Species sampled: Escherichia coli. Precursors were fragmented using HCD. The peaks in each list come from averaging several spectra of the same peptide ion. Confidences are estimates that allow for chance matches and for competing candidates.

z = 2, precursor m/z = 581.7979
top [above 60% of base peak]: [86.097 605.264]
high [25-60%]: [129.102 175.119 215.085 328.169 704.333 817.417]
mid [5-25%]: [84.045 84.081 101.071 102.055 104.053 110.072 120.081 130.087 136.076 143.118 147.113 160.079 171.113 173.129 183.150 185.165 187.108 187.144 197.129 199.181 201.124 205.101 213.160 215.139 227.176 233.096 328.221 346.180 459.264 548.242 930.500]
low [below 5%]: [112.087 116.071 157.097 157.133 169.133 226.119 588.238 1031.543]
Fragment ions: y(1) +R (175.119) | y(5) (548.242) | y(6) +G (605.264) | y(7) +V (704.333) | y(8) +L (817.417) | y(9) +I (930.500) | y(10) +T (1031.543) | b(2) +MT (233.096) | b(3) +I (346.180) | b(4) +L (459.264) | y(6)-17 (588.238) | b(2)-18 (215.085) | b(3)-18 (328.169) | a(2) (205.101) | internal VG-28 (129.102) | internal VG (157.097) | internal LV-28 (185.165) | internal TI-28 (187.144) | internal TI-18 (197.129) | internal IL-28 (199.181) | internal LV (213.160) | internal TI (215.139) | internal IL (227.176) | internal TIL (328.221) | Imm-L/I (86.097) | Imm-M (104.053) | Imm-R-17 (112.087)
Leading candidate: MTILVGNSGDR (99%)
Cleavages seen: 7 of 10
From protein: TDP-N-acetylfucosamine:lipid II N-acetylfucosaminyltransferase (wecF, P56258)
Residues: 184-194
Residues the ladder does not order: N7-D10